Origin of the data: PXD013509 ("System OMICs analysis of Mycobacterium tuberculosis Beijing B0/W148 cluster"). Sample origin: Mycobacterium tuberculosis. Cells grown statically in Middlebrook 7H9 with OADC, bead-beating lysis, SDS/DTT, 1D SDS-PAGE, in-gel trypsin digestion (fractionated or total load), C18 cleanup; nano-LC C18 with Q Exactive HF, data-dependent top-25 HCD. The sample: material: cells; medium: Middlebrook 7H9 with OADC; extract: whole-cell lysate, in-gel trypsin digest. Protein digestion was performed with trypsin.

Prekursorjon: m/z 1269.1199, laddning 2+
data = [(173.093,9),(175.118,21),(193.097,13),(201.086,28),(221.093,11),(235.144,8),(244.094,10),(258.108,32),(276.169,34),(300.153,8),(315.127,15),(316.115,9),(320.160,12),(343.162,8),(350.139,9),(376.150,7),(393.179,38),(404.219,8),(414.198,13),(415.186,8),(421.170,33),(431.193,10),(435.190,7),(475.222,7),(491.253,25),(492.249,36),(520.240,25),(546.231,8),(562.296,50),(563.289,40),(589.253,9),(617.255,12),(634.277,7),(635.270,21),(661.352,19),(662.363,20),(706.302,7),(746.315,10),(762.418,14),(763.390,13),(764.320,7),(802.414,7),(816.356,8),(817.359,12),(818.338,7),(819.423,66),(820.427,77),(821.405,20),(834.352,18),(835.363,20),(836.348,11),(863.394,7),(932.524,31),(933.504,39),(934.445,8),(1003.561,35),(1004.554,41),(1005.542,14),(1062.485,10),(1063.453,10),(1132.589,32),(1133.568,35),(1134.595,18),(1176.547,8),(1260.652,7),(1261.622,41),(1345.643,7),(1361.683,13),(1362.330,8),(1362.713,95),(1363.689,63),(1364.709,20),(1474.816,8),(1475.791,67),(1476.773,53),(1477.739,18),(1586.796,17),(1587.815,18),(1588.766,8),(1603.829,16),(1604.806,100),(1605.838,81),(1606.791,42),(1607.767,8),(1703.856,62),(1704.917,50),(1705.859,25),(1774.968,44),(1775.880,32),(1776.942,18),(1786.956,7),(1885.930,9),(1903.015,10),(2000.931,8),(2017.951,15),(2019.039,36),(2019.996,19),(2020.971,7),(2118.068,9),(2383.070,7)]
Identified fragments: 175.118 y_1 +R, 276.169 y_2 +T, 404.219 y_3 +Q, 491.253 y_4 +S, 562.296 y_5 +A, 661.352 y_6 +V, 762.418 y_7 +T, 819.423 y_8 +G, 932.524 y_9 +L, 1003.561 y_10 +A, 1132.589 y_11 +E, 1261.622 y_12 +Q[Deamidated], 1362.713 y_13 +T, 1475.791 y_14 +L, 1604.806 y_15 +E, 1703.856 y_16 +V, 201.086 b_2 +AE, 258.108 b_3 +G, 421.170 b_4 +Y, 520.240 b_5 +V, 635.270 b_6 +D, 834.352 b_8 +QA, 1062.485 b_10 +VE, 802.414 y_8-NH3, 1345.643 y_13-NH3, 1586.796 y_15-H2O, 1587.815 y_15-NH3, 1885.930 y_18-NH3, 617.255 b_6-H2O, 816.356 b_8-H2O, 173.093 a_2, 393.179 a_4, 193.097 int. GY-CO, 221.093 int. GY, 244.094 int. DQ, 300.153 int. AVE, 315.127 int. DQA, 320.160 int. GYV, 343.162 int. VDQ, 414.198 int. VDQA
Best hit: AEGYVDQAVELTQ[Deamidated]EALGTVASQTR (0.30)